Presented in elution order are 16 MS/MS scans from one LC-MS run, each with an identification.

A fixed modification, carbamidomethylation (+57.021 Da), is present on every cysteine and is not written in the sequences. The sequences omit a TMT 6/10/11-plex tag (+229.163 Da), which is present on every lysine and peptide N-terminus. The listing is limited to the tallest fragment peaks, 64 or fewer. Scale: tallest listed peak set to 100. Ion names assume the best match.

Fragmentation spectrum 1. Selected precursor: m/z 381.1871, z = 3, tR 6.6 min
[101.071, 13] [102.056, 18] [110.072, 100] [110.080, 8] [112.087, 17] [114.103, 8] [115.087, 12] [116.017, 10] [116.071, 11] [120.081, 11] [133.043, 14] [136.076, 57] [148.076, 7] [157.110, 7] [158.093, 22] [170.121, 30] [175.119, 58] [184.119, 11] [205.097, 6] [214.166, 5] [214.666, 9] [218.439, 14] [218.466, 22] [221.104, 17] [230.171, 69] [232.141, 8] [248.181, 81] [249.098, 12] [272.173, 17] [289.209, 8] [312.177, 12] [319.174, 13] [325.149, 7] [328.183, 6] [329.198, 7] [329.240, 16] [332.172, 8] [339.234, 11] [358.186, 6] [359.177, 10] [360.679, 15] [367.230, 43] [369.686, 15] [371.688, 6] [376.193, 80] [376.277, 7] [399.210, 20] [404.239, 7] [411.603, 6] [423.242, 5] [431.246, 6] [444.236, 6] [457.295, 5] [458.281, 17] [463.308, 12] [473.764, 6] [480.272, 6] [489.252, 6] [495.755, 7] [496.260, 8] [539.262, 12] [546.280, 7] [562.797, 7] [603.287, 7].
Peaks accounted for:
y4 376.193
tag ion 230.171
y1 175.119
immonium Y 136.076
y1-NH3 158.093
immonium R-NH3 112.087
y3 319.174
y5 539.262
y2 232.141
b5 603.287
b4 546.280
y1-H2O 157.110
y4-H2O 358.186
b3 431.246
ID: GGSDGYGSGR, 0.99
Monoisotopic mass: 1140.5363 Da | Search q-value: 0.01 | Source protein: Heterogeneous nuclear ribonucleoproteins A2/B1 (Hnrnpa2b1, A7VJC2) | Organism: Rattus norvegicus

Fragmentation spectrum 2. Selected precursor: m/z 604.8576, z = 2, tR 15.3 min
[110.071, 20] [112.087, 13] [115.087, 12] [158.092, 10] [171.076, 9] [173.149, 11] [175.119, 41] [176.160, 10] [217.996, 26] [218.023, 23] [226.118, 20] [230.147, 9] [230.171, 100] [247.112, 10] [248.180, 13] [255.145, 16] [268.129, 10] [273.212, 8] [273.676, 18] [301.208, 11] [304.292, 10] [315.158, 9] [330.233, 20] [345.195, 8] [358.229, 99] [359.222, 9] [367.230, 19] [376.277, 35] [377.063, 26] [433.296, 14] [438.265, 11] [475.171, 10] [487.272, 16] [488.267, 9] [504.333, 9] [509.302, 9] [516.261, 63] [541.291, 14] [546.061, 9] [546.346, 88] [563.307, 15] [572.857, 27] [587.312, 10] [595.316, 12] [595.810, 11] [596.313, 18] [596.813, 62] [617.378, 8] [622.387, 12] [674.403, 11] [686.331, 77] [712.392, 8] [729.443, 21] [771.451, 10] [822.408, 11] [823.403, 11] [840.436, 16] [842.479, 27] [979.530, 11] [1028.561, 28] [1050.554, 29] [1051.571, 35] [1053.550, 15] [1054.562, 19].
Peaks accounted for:
tag ion 230.171
y1 175.119
y9 842.479
immonium H 110.071
b1 367.230
immonium R-NH3 112.087
b4 622.387
b2 438.265
y8 771.451
y1-NH3 158.092
b3 509.302
ID: HAALLGGGQR, 0.90
Monoisotopic mass: 1207.6988 Da | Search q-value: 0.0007 | Source protein: Propionyl-CoA carboxylase beta chain, mitochondrial (Pccb, P07633) | Organism: Rattus norvegicus

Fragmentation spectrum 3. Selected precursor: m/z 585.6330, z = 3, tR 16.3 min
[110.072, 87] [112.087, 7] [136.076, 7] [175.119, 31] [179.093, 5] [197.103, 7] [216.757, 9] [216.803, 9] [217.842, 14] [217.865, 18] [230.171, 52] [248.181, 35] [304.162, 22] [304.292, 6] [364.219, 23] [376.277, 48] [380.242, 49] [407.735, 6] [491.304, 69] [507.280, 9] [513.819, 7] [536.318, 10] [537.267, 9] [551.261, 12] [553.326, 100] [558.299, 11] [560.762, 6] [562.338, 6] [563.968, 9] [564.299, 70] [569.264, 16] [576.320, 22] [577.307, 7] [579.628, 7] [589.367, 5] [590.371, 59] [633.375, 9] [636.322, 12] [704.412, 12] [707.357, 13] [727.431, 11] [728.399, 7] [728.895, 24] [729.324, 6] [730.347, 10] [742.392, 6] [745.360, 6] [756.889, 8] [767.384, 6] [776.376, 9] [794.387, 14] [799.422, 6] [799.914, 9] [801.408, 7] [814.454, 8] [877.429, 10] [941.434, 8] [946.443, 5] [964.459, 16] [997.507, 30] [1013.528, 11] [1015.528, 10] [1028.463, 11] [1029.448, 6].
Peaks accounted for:
immonium H 110.072
parent-CH4SO³⁺ 564.299
y2 491.304
y3 590.371
tag ion 230.171
y1 376.277
y4²⁺ 364.219
b7-CH4SO 964.459
b5 794.387
b4 707.357
b3 636.322
y4 727.431
b7 1028.463
b6-CH4SO 877.429
b2 507.280
b5-H2O 776.376
b6 941.434
parent-H2O³⁺ 579.628
immonium Y 136.076
y5²⁺ 407.735
ID: NYEASM[Oxidation]SHVDK, 0.99
Monoisotopic mass: 1753.8711 Da | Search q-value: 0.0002 | Source protein: Inositol polyphosphate-5-phosphatase A (Inpp5a, D3ZZX1) | Organism: Rattus norvegicus

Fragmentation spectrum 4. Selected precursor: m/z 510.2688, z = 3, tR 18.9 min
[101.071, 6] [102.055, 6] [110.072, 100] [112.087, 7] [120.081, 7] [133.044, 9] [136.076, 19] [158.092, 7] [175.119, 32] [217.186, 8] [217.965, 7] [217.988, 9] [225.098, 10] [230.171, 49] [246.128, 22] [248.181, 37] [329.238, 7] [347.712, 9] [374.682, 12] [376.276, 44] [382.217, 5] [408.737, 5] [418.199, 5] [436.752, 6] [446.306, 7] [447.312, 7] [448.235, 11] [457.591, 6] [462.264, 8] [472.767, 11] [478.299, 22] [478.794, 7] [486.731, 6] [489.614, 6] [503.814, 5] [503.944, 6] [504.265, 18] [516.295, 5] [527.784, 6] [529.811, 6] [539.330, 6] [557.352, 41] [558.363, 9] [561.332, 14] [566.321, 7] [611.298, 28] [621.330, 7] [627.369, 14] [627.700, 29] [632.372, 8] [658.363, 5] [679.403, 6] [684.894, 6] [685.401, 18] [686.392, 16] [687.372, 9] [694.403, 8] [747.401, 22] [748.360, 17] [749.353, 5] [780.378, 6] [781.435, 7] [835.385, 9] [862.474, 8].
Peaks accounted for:
immonium H 110.072
tag ion 230.171
b3 557.352
y1 175.119
y4 611.298
immonium Y 136.076
parent-H2O³⁺ 504.265
y5 748.360
y5²⁺ 374.682
y3 448.235
b4²⁺ 347.712
immonium C(cam) 133.044
y6 835.385
b4 694.403
b5 781.435
b1 329.238
immonium R-NH3 112.087
y1-NH3 158.092
b3-H2O 539.330
y7²⁺ 486.731
y6²⁺ 418.199
b5-H2O²⁺ 382.217
ID: VIDHSHYLCR, 0.99
Monoisotopic mass: 1527.7819 Da | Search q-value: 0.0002 | Source protein: BTB/POZ domain-containing protein 9 (Btbd9, Q5PQR3) | Organism: Rattus norvegicus

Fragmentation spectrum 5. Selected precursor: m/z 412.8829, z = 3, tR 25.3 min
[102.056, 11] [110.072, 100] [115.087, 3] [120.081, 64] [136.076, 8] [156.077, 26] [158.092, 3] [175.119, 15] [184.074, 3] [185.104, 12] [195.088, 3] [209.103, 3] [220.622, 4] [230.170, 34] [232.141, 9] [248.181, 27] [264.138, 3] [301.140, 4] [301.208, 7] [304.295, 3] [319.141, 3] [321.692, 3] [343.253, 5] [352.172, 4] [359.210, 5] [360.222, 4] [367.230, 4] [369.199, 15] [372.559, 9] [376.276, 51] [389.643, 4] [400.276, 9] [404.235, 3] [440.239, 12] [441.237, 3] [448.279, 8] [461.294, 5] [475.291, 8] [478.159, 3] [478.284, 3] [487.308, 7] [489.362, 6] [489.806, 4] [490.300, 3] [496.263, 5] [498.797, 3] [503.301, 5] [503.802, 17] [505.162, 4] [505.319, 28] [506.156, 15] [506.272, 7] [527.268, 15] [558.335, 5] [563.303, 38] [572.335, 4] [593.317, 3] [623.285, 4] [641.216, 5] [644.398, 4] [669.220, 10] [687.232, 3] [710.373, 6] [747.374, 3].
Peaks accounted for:
immonium H 110.072
immonium F 120.081
b3 563.303
tag ion 230.170
y3 369.199
y5 527.268
y1 175.119
y4 440.239
y3²⁺ 185.104
y2 232.141
b2 448.279
b1 301.208
b4 710.373
y4²⁺ 220.622
y3-NH3 352.172
y5²⁺ 264.138
internal-HG 195.088
y1-NH3 158.092
internal-AH 209.103
ID: AFDFSAHGR, 0.99
Monoisotopic mass: 1235.6250 Da | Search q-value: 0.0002 | Source protein: tRNA pseudouridine(38/39) synthase (Pus3, A6JYL0) | Organism: Rattus norvegicus

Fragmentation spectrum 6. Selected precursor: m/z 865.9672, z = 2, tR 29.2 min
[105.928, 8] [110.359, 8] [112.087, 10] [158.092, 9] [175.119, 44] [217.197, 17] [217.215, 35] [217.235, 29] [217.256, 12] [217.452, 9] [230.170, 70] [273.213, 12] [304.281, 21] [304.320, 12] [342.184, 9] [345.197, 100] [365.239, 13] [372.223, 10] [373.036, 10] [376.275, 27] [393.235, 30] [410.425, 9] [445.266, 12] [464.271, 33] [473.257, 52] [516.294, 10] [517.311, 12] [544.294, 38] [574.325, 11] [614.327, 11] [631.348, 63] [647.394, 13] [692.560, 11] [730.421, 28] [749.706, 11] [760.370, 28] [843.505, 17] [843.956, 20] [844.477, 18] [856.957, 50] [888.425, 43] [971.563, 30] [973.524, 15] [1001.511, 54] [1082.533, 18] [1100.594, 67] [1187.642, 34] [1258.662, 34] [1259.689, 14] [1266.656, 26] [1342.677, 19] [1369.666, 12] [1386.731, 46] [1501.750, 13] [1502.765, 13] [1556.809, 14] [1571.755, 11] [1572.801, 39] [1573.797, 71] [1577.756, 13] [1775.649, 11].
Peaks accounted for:
b1 345.197
tag ion 230.170
y6 631.348
b7 1001.511
b2 473.257
parent-H2O²⁺ 856.957
y13 1386.731
y1 175.119
b6 888.425
b3 544.294
y11 1187.642
y12 1258.662
y9 971.563
b5 760.370
y7 730.421
b11 1342.677
y8 843.505
b13 1556.809
y4 517.311
a2 445.266
y5 574.325
y6-NH3 614.327
a3 516.294
y3-NH3 372.223
immonium R-NH3 112.087
y1-NH3 158.092
ID: DQASEQLVGGQLTR, 0.99
Monoisotopic mass: 1729.9162 Da | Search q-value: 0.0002 | Source protein: Mannosyl-oligosaccharide glucosidase (Mogs, O88941) | Organism: Rattus norvegicus

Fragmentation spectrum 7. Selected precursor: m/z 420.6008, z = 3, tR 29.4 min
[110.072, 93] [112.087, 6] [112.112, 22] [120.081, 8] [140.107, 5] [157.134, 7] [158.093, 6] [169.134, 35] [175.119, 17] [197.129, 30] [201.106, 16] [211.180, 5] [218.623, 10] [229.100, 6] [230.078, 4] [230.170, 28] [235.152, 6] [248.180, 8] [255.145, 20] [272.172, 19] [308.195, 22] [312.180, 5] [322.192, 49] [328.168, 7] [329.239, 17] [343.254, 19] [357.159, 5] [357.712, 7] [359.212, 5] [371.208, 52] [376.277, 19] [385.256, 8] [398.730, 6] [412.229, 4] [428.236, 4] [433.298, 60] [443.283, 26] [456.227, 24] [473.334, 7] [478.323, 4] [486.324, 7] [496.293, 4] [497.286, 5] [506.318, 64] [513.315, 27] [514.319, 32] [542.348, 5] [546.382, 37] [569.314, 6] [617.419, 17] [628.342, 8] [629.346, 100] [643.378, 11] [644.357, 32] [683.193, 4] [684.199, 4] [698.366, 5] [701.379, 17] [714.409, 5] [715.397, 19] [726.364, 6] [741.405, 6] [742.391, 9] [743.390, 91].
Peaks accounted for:
immonium H 110.072
b2 506.318
y2 433.298
b3²⁺ 322.192
y3 546.382
tag ion 230.170
y1 376.277
b1 343.254
y4 617.419
b3 643.378
b4²⁺ 357.712
b4 714.409
a2 478.323
ID: LYHALGK, 0.99
Monoisotopic mass: 1258.7803 Da | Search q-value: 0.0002 | Source protein: Anaphase-promoting complex subunit 5 (Anapc5, A1L1K3) | Organism: Rattus norvegicus

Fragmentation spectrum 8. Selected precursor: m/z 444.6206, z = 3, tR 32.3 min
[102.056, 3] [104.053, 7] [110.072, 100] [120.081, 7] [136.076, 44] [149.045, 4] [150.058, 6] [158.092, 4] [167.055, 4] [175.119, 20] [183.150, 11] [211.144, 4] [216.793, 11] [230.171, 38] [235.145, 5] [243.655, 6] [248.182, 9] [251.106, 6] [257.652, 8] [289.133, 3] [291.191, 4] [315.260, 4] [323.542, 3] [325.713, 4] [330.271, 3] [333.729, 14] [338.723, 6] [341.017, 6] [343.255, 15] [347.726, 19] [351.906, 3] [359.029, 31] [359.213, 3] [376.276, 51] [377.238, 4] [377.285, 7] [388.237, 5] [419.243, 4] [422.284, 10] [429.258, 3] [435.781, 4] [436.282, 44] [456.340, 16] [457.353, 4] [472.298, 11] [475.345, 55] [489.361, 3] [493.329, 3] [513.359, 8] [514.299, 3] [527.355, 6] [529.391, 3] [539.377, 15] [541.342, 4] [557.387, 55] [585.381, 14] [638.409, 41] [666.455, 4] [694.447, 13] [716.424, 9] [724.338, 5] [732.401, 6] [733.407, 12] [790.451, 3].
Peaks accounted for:
immonium H 110.072
b3 557.387
y2 475.345
y1 376.276
immonium Y 136.076
y3 638.409
tag ion 230.171
b4²⁺ 347.726
b2 456.340
b1 343.255
b3-H2O 539.377
b4 694.447
b4-H2O²⁺ 338.723
y4²⁺ 388.237
a4 666.455
a1 315.260
a3 529.391
b5²⁺ 429.258
ID: LLTHYVK, 0.99
Monoisotopic mass: 1330.8379 Da | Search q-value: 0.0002 | Source protein: Vacuolar protein sorting-associated protein 51 homolog (Vps51, A6HZC7) | Organism: Rattus norvegicus

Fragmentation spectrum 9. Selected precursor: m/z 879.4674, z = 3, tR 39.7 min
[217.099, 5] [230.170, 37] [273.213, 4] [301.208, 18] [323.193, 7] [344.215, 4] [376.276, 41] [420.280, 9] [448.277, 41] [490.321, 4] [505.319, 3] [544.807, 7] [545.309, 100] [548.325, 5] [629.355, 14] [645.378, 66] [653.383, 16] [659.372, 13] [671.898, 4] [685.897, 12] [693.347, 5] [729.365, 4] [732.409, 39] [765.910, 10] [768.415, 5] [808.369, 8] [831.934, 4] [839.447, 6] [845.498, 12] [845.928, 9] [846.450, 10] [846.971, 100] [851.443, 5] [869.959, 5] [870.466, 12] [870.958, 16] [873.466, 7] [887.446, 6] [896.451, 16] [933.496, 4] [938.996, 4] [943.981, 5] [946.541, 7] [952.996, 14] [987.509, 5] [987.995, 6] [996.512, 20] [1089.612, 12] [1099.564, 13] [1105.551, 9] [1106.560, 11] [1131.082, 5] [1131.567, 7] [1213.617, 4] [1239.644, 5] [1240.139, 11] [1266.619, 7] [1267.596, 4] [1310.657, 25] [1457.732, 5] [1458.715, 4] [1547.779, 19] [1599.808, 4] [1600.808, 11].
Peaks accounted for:
b5²⁺ 545.309
y4 645.378
y1 376.276
y5 732.409
tag ion 230.170
b13²⁺ 996.512
y12 1547.779
b11²⁺ 896.451
b12²⁺ 952.996
b7²⁺ 629.355
b8²⁺ 685.897
y6 845.498
b5 1089.612
b9²⁺ 765.910
b10²⁺ 845.928
parent-H2O³⁺ 873.466
y7 946.541
y4²⁺ 323.193
b11-H2O²⁺ 887.446
b13-NH3²⁺ 987.995
y3 548.325
b13-H2O²⁺ 987.509
b12-H2O²⁺ 943.981
b1 344.215
ID: NSWKDPALCCTLSPGDK, 0.99
Monoisotopic mass: 2635.3707 Da | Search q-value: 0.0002 | Source protein: Extracellular matrix protein 1 (Ecm1, Q62894) | Organism: Rattus norvegicus
Probably mixed in: AFPNPYADYNK (2+, m/z 879.47): b2 448.277, y2 490.321, y3 653.383, b4 659.372, y4 768.415, y5 839.447, y7 1099.564, b8 1105.551, y9 1310.657, y10 1457.732

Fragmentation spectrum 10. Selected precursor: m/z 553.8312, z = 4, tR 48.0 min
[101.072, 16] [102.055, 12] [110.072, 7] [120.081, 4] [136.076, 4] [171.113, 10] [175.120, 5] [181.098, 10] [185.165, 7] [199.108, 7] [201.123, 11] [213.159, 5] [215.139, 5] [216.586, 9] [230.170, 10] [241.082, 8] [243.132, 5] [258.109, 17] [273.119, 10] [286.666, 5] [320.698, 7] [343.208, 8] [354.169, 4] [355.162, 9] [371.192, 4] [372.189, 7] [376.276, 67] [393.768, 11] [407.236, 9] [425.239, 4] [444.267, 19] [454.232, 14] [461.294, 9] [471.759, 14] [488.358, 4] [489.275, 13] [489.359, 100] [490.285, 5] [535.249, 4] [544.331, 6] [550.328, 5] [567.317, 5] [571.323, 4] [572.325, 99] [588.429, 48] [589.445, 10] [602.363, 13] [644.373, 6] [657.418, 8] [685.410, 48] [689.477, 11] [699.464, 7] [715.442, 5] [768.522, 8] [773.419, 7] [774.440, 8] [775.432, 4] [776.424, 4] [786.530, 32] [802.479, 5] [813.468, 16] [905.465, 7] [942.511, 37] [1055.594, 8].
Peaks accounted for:
y2 489.359
b3 572.325
y1 376.276
y3 588.429
b4 685.410
b6 942.511
y5 786.530
b2 444.267
internal-QE 258.109
immonium Q 101.072
b5 813.468
immonium E 102.055
y5²⁺ 393.768
y4 689.477
internal-VT 201.123
tag ion 230.170
internal-PT-H2O 181.098
internal-TGN 273.119
internal-PT-CO 171.113
b7 1055.594
a4 657.418
y5-H2O 768.522
internal-IV-CO 185.165
internal-VTGN 372.189
internal-PT 199.108
a3 544.331
internal-EI 243.132
internal-EI-CO 215.139
internal-IV 213.159
internal-IQE 371.192
ID: VDQIQEIVTGNPTVIK, 0.99
Monoisotopic mass: 2211.2880 Da | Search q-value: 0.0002 | Source protein: IQ motif containing GTPase activating protein 1 (Iqgap1, A0A8I6AJK7) | Organism: Rattus norvegicus

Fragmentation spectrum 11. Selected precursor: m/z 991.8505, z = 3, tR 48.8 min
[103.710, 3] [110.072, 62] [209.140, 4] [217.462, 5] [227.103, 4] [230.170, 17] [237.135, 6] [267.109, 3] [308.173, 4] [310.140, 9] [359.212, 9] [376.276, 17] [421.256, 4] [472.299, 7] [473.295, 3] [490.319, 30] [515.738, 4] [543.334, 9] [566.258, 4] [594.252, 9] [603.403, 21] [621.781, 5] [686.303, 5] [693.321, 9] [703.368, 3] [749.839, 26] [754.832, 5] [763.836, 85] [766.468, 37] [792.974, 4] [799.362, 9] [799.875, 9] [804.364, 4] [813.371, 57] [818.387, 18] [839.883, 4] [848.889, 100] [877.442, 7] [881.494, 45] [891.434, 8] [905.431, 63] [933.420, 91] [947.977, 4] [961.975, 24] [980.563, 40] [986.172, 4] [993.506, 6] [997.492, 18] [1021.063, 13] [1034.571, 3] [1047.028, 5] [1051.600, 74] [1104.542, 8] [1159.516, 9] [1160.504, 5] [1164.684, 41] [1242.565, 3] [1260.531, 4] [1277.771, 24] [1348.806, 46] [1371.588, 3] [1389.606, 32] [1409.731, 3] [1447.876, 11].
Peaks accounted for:
b13²⁺ 848.889
b6 933.420
b11²⁺ 763.836
y7 1051.600
b14²⁺ 905.431
immonium H 110.072
b12²⁺ 813.371
y10 1348.806
y5 881.494
y8 1164.684
y6 980.563
y4 766.468
b10 1389.606
y2 490.319
y9 1277.771
b15²⁺ 961.975
y3 603.403
b16²⁺ 997.492
b5 818.387
tag ion 230.170
y1 376.276
y16²⁺ 1021.063
y11 1447.876
internal-PETEH 594.252
b3 543.334
internal-PETEHV 693.321
b1 359.212
b8 1159.516
b18²⁺ 1104.542
b2 472.299
internal-HV 237.135
b11-H2O²⁺ 754.832
b17²⁺ 1047.028
internal-PE 227.103
b13-H2O²⁺ 839.883
parent-NH3³⁺ 986.172
y12²⁺ 792.974
internal-HV-CO 209.140
internal-HVA 308.173
b12-H2O²⁺ 804.364
internal-HVAL 421.256
internal-EH 267.109
b4 703.368
y7-NH3 1034.571
y2-NH3 473.295
b10-H2O 1371.588
ID: ELACDDPETEHVALIAVDYLNK, 0.99
Monoisotopic mass: 2972.5207 Da | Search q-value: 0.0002 | Source protein: Alpha-2-HS-glycoprotein (Ahsg, P24090) | Organism: Rattus norvegicus

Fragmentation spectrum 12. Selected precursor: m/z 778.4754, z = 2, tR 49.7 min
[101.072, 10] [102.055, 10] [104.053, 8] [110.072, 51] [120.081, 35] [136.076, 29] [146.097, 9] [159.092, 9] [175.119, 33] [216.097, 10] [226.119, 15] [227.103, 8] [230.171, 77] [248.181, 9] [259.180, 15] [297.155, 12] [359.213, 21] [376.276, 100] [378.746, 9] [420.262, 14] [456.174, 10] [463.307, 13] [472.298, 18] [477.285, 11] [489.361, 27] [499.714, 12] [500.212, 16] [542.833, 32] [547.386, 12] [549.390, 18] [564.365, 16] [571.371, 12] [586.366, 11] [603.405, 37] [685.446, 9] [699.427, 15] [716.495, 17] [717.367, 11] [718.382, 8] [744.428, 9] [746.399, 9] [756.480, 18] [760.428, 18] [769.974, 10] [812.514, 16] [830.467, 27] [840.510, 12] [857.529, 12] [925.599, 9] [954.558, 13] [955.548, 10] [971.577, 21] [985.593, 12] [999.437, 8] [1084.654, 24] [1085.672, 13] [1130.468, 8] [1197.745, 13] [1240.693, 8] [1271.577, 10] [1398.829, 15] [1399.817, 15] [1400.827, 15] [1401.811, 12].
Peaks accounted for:
tag ion 230.171
y1 175.119
y9²⁺ 542.833
y9 1084.654
b1 359.213
b2 472.298
b5 812.514
b4 699.427
y7-H2O²⁺ 420.262
y10 1197.745
y8 985.593
b3 571.371
y7 857.529
y7-NH3 840.510
parent-NH3²⁺ 769.974
immonium E 102.055
immonium Q 101.072
b6 925.599
y6 744.428
ID: ELVQLLQQTVR, 0.99
Monoisotopic mass: 1554.9296 Da | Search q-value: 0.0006 | Source protein: TBC1 domain family, member 2B (Tbc1d2b, A0A8I6ALB6) | Organism: Rattus norvegicus

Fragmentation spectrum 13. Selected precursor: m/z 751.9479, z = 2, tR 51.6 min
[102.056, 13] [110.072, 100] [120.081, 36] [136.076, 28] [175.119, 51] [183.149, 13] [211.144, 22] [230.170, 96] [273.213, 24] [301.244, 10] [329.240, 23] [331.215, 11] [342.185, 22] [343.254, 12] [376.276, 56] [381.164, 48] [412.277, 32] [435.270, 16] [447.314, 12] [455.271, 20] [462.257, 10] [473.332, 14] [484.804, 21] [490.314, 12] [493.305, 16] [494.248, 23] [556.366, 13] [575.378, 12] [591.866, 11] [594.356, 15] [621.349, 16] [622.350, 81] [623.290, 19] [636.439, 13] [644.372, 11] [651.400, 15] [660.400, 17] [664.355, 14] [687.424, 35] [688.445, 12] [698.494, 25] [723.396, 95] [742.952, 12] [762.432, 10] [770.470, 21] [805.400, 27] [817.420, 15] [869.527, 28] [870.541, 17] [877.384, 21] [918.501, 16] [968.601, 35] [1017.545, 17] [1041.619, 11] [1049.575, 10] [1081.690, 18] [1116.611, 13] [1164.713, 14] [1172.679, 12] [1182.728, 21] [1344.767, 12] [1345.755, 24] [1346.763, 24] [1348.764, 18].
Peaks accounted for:
tag ion 230.170
y1 175.119
b5 805.400
y6 698.494
b7 1017.545
immonium E 102.056
b8 1116.611
parent-H2O²⁺ 742.952
y10 1172.679
b1 331.215
y9 1041.619
b2 462.257
ID: TMVEDLVVLVR, 0.90
Monoisotopic mass: 1501.8741 Da | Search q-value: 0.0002 | Source protein: Complement component C8 beta chain (C8b, P55314) | Organism: Rattus norvegicus

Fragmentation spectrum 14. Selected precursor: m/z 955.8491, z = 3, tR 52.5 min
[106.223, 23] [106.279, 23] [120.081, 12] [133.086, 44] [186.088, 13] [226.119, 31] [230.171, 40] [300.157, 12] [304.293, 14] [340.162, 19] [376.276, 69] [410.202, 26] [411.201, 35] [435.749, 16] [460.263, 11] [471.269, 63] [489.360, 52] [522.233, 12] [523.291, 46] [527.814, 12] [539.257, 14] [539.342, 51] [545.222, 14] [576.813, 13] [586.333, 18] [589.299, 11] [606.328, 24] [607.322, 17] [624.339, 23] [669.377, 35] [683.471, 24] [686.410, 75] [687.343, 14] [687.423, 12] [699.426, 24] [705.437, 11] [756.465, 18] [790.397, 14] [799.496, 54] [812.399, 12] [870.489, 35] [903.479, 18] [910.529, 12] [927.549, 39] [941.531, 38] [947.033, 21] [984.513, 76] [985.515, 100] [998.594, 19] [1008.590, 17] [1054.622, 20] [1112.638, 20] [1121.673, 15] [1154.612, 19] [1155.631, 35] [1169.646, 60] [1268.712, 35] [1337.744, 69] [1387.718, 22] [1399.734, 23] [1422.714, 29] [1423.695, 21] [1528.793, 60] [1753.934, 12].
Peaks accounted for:
y3 686.410
y9 1337.744
y1 376.276
b12 1528.793
b9 1169.646
y4 799.496
y2 539.342
tag ion 230.171
y5 927.549
b7 941.531
internal-PQNA 411.201
y9²⁺ 669.377
b10 1268.712
b6 870.489
internal-PQ 226.119
b4 699.426
b11 1399.734
b8 1054.622
y7 1112.638
y6 998.594
internal-PQN 340.162
b3 586.333
internal-PQNAQ 539.257
internal-NA 186.088
internal-ALD 300.157
immonium F 120.081
y5-NH3 910.529
ID: LENLGNALDVMEPQNAQLFYK, 0.99
Monoisotopic mass: 2864.5148 Da | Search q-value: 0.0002
Probably mixed in: TECGLLGFVTDLK (2+, m/z 956.04): b2 460.263, y2 489.360, y4 705.437, b5 790.397, b6 903.479, y7 1008.590, b11 1422.714

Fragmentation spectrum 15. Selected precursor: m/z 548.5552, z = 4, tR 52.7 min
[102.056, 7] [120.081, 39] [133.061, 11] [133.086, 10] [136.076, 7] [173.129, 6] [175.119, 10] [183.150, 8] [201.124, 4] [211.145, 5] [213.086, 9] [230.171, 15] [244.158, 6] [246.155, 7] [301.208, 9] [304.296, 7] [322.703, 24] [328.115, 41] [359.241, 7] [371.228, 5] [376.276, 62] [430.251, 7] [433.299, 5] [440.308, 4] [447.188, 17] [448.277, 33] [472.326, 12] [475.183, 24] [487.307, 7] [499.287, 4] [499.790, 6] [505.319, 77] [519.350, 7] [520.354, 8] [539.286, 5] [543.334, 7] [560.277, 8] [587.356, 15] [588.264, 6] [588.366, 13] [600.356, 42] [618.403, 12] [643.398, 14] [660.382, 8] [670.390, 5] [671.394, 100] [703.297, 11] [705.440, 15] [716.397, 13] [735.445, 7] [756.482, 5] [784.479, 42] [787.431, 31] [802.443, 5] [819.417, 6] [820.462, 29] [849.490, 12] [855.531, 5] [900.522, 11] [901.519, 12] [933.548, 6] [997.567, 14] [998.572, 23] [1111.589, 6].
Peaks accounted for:
b5 671.394
y2 505.319
y1 376.276
b4 600.356
b6 784.479
internal-PDD 328.115
immonium F 120.081
y5 820.462
internal-PDDF 475.183
y4 705.440
tag ion 230.171
a5 643.398
y3 618.403
internal-PDDFID 703.297
b1 301.208
internal-PD 213.086
internal-LP-CO 183.150
b3 543.334
immonium E 102.056
y2-H2O 487.307
b2 430.251
b9 1111.589
internal-PDDFI 588.264
internal-SL-CO 173.129
y6 933.548
y2-H2O²⁺ 244.158
internal-LP 211.145
a6 756.482
internal-SL 201.124
ID: AELGALPDDFIDSLEK, 0.99
Monoisotopic mass: 2190.1826 Da | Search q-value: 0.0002 | Source protein: Neurolysin, mitochondrial (Nln, P42676) | Organism: Rattus norvegicus

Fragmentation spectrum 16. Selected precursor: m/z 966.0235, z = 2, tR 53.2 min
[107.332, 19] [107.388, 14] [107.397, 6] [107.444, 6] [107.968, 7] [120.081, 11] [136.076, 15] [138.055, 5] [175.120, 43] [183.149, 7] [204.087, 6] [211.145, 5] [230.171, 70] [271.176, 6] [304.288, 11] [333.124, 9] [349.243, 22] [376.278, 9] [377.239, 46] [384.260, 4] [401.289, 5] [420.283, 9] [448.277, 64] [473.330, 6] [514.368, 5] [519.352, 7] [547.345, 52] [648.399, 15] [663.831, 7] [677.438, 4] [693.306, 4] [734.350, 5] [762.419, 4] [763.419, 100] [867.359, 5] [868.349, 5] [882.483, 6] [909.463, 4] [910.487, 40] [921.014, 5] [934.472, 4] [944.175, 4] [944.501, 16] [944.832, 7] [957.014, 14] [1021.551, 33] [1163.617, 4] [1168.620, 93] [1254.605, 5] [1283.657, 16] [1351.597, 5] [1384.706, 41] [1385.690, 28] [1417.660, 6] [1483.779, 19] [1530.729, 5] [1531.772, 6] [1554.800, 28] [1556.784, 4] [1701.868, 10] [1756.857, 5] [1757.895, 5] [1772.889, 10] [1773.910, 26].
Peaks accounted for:
b5 763.419
y9 1168.620
tag ion 230.171
b2 448.277
b3 547.345
b1 377.239
y1 175.120
y11 1384.706
b6 910.487
y8 1021.551
y13 1554.800
a1 349.243
y12 1483.779
y10 1283.657
immonium Y 136.076
b4 648.399
parent-H2O²⁺ 957.014
immonium F 120.081
a2 420.283
a3 519.352
b10 1417.660
y2-NH3 271.176
b9 1254.605
y3 401.289
y4 514.368
internal-PSCYLL 734.350
y5 677.438
y3-NH3 384.260
ID: FAVTDFPSCYLLLR, 0.99
Monoisotopic mass: 1930.0225 Da | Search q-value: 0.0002 | Source protein: Sulfhydryl oxidase 1 (Qsox1, Q6IUU3) | Organism: Rattus norvegicus

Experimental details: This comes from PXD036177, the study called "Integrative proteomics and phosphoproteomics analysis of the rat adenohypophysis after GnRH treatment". The sample under study is from Rattus norvegicus. Recorded for this sample: material: adenohypophysis; multiplexed conditions: negative control and GnRH (gonadorelin) treated. Enzyme: trypsin. Which instrument and fragmentation? Q Exactive HF and HCD.